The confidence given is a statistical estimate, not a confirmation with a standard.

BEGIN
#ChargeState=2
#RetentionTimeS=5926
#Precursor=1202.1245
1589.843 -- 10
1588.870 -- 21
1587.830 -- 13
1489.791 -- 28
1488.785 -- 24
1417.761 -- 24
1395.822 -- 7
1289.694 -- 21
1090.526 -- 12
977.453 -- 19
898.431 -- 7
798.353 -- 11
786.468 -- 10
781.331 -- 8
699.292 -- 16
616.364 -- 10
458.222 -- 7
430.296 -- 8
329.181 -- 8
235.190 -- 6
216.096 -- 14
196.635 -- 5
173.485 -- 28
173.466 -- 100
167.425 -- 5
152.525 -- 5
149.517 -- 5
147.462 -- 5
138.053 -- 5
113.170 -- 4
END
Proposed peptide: NTIEDGSVVAGAGAFEVAVADALVK
Confidence: good, 90%
Formula: C105H171N27O37
Monoisotopic mass: 2402.2329 Da
Share of listed intensity explained: 41%
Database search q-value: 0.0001
Order not fixed by the main ion series: N1-T2, D5-V9, G11-A12, G13-V17, A18-V19, A20-D21, A22-K25
Marked peaks: b2+ = 216.096, b3+ = 329.181, y4+ = 430.296, b4+ = 458.222, y6+ = 616.364, b7-H2O+ = 699.292, y8+ = 786.468, b8-H2O+ = 798.353, y13+ = 1289.694, y15+ = 1417.761, y16+ = 1488.785, y16+ M+1 = 1489.791

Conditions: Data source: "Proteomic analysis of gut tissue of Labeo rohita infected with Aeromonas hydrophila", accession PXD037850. Sampled organism(s): Labeo rohita. Digestion enzyme: trypsin. Recorded with HCD fragmentation (instrument: Orbitrap Fusion).